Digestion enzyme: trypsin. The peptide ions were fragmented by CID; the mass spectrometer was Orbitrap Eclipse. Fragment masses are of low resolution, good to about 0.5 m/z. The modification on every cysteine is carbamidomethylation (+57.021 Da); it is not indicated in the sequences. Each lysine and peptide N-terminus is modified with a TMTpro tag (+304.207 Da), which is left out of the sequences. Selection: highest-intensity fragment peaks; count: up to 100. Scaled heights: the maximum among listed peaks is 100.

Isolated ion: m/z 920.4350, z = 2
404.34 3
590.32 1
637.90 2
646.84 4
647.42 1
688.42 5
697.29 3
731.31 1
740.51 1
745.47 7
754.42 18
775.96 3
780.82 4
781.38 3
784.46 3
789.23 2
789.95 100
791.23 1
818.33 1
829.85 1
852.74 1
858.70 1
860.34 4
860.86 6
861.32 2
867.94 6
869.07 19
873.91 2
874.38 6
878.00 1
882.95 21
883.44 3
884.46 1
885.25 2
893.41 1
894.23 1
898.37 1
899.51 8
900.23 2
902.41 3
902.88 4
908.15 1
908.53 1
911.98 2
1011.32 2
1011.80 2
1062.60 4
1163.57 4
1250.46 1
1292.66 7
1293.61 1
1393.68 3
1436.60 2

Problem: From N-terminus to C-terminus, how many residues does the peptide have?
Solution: Residue count: 13.

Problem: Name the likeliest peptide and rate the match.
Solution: VWGHDYTETNAWG
Certainty: near certain, 99%
Runners-up: n/a

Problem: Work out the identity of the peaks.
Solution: 789.95: b11²⁺, 882.95: b12²⁺, 754.42: b10²⁺, 899.51: b5, 1292.66: b8, 1062.60: b6, 646.84: b8²⁺, 1163.57: b7, 784.46: b4, 1393.68: b9, 404.34: b1, 1436.60: y12, 1293.61: b8 13C

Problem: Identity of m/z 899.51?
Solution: Peak at m/z 899.51, assigned b5: the first 5 residues (VWGHD), charge 1+.

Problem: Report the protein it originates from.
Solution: Alpha-1,2-mannosidase (KY5_6162c, A0A291QH95), residues 922 to 934.

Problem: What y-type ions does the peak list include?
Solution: y12.